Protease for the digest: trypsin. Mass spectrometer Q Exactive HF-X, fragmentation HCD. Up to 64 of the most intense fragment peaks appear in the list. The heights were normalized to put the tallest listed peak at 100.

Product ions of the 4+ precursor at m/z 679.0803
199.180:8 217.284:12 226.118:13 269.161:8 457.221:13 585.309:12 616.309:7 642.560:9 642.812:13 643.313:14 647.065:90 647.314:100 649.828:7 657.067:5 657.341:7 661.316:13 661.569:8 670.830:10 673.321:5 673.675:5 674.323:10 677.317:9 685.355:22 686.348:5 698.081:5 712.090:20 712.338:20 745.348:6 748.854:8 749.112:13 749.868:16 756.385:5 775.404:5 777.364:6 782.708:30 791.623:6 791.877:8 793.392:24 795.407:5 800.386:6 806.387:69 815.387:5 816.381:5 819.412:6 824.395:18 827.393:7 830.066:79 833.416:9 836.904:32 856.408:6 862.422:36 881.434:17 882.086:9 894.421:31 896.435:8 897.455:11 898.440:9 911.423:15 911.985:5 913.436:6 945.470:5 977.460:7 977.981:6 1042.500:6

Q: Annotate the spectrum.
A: 585.309 (y9^2) | 649.828 (y10^2 +E) | 685.355 (y11^2 +A) | 749.868 (y12^2 +E) | 793.392 (y13^2 +S) | 836.904 (y14^2 +S) | 894.421 (y15^2 +D) | 782.708 (y20^3) | 806.387 (y21^3 +A) | 830.066 (y22^3 +A) | 862.422 (y23^3 +P) | 647.065 (y23^4) | 881.434 (y24^3 +G) | 661.316 (y24^4) | 226.118 (b3 +AGP) | 827.393 (b9) | 677.317 (b20^3) | 647.314 (y23^4 iso1) | 661.569 (y24^4 iso1)

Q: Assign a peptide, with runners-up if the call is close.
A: {"AGPAASRESVDSSEAEERSLQHMLR": "99%"}